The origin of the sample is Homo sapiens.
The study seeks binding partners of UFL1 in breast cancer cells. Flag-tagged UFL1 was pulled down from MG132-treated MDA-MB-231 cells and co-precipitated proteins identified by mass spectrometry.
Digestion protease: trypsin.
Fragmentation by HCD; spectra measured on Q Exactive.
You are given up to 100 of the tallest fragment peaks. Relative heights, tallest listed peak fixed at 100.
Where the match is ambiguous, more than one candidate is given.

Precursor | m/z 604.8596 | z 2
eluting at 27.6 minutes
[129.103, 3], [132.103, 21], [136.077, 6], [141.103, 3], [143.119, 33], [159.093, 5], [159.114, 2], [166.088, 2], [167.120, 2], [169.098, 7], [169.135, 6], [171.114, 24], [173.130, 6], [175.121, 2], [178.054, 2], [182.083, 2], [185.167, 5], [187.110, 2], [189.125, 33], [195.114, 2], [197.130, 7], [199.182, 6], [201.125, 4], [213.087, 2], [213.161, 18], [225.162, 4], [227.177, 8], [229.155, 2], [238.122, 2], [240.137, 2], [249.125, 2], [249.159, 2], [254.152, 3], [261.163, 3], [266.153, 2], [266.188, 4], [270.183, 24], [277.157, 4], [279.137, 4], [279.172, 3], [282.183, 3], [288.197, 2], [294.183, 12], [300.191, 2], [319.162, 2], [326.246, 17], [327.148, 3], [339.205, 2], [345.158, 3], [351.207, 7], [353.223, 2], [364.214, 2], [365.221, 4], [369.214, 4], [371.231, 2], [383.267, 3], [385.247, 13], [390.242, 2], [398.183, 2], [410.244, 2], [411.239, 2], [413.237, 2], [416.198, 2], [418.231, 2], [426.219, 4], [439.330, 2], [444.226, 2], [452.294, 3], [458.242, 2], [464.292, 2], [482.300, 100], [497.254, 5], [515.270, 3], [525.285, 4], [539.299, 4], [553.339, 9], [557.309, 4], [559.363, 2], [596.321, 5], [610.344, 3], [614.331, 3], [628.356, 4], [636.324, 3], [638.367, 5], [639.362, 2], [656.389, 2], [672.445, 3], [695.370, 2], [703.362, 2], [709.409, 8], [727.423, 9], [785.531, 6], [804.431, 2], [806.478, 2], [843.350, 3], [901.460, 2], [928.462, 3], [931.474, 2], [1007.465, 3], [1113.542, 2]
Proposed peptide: AVVLSWAPPVGL, 99%
Calculated monoisotopic mass: 1207.6965 Da; Precursor error: +6.7 ppm; Explained intensity: 66%; Bond coverage: 9 of 11; Protein match: Fibronectin type III domain-containing protein 3B (FNDC3B, Q53EP0); Species: Homo sapiens; Residues whose order the peaks leave open: A1-V2, S5-W6
Annotation:
mz,ion
132.103,y1
141.103,int AP-CO
143.119,a2
159.093,immonium W
167.120,int PP-CO
169.098,int AP
169.135,int PV-CO
171.114,b2
173.130,int LS-CO
185.167,int VL-CO
189.125,y2
195.114,int PP
197.130,int PV
201.125,int LS
213.161,int VL
254.152,int PVG
266.153,int APP
270.183,b3
282.183,int VLS-H2O
288.197,y3
294.183,int PPV
300.191,int VLS
327.148,int SWA-H2O
345.158,int SWA
351.207,int PPVG
365.221,int APPV
383.267,b4
385.247,y4
452.294,b5-H2O
458.242,int LSWA
482.300,y5
553.339,y6
638.367,b6-H2O
709.409,b7-H2O
727.423,b7